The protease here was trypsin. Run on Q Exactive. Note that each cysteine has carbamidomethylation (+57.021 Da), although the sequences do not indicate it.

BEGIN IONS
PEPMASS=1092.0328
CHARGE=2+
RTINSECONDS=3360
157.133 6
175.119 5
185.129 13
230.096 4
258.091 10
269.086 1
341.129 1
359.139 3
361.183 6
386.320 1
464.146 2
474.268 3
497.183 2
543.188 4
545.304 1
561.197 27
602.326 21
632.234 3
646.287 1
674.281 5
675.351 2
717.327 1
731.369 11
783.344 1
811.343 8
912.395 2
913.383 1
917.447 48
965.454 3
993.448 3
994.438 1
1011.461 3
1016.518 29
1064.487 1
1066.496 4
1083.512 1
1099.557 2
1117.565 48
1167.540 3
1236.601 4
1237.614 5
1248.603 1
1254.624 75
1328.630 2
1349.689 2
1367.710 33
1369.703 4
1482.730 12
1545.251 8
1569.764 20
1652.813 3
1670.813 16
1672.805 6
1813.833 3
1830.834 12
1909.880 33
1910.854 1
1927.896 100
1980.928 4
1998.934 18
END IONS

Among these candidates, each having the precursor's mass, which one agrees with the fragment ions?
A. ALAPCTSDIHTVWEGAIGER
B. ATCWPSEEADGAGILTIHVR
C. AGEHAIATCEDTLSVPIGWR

Pick A, ALAPCTSDIHTVWEGAIGER. Matched b and y ions: 20 for A, 2 for B and 1 for C.

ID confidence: near certain, 99%
Labelled peaks:
  157.133 a2
  175.119 y1
  185.129 b2
  230.096 internal PC-CO
  258.091 internal PC
  341.129 internal PCT-H2O
  359.139 internal PCT
  361.183 y3
  464.146 internal CTSD
  474.268 y4
  545.304 y5
  561.197 internal PCTSD
  602.326 y6
  674.281 internal PCTSDI
  675.351 y12-H2O++
  731.369 y7
  917.447 y8
  1016.518 y9
  1066.496 b10
  1083.512 precursor-NH3++
  1099.557 y10-H2O
  1117.565 y10
  1167.540 b11
  1236.601 y11-H2O
  1237.614 y11-H2O iso1
  1248.603 b12-H2O
  1254.624 y11
  1349.689 y12-H2O
  1367.710 y12
  1482.730 y13
  1569.764 y14
  1652.813 y15-H2O
  1670.813 y15
  1813.833 y16-NH3
  1830.834 y16
  1909.880 y17-H2O
  1910.854 y17-NH3
  1927.896 y17
  1980.928 y18-H2O
  1998.934 y18